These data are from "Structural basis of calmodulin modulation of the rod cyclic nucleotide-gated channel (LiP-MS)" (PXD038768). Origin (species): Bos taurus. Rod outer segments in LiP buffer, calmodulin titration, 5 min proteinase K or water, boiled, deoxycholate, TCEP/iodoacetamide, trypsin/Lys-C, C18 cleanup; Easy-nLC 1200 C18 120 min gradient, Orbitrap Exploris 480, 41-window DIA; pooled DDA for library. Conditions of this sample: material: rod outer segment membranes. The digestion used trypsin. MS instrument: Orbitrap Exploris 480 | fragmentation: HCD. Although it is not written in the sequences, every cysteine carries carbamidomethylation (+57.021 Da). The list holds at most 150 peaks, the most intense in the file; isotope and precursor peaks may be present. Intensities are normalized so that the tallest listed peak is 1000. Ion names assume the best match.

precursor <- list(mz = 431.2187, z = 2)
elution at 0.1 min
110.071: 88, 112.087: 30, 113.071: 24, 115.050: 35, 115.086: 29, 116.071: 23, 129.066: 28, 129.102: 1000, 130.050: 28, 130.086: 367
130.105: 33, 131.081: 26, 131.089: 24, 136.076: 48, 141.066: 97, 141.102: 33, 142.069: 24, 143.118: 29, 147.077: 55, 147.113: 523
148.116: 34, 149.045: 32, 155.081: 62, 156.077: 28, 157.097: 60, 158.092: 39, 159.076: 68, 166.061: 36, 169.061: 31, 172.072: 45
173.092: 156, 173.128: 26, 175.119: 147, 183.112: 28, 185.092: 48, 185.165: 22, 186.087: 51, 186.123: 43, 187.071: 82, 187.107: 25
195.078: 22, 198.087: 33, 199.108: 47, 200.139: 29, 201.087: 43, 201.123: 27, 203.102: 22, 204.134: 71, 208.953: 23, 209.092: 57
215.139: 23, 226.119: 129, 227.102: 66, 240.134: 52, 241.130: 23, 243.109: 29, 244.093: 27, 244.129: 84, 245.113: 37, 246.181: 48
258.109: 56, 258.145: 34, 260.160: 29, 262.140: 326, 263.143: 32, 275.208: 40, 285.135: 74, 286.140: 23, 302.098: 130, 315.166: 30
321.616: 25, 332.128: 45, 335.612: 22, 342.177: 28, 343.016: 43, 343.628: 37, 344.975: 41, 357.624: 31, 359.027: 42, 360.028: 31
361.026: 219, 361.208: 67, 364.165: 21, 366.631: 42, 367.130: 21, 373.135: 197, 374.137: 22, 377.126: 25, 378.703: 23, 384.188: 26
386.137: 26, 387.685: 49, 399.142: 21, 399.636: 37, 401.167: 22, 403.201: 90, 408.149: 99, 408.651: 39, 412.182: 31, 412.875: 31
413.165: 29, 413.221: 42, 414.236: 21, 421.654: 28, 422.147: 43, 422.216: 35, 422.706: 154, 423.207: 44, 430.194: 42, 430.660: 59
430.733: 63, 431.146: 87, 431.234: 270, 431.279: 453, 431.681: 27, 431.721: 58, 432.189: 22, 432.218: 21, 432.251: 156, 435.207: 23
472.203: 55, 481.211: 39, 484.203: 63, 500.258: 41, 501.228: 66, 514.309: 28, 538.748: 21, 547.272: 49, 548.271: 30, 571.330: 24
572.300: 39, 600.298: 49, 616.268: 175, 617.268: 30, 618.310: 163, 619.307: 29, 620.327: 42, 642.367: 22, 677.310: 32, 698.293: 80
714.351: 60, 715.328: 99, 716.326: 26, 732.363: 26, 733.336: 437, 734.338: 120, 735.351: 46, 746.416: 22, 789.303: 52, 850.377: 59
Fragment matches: y1 at 147.113, y2 at 262.140, y3 at 361.208, y5 at 547.272, y6 at 618.310, y7 at 733.336, b2 at 244.129, b3 at 315.166, b5 at 501.228, b6 at 600.298, b7 at 715.328, y1-H2O at 129.102, y1-NH3 at 130.086, y2-NH3 at 245.113, y4-H2O at 414.236, b2-H2O at 226.119, b2-NH3 at 227.102, b4-H2O at 412.182, b4-NH3 at 413.165, b5-NH3 at 484.203, b7-NH3 at 698.293, a6 at 572.300, parent-H2O++ at 422.216, parent-NH3++ at 422.706, internal ADA at 258.109, internal DAV at 286.140, internal DAD at 302.098, internal DADA at 373.135, internal DAVD at 401.167, y1-H2O isotope at 130.105, y1-NH3 isotope at 131.089, y1 isotope at 148.116, y2 isotope at 263.143, internal DADA isotope at 374.137, parent-NH3++ isotope at 423.207, y5 isotope at 548.271, b7 isotope at 716.326, y7 isotope at 734.338
Putative peptide: KDADAVDK, confident, 99%
Mods: none | Mass error: -1.3 ppm | Protein match: Protein S100-A1 (S100A1, P02639) | Species: Bos taurus | Measured neutral mass: 860.423 Da | Peptide ends: one end was not made by the enzyme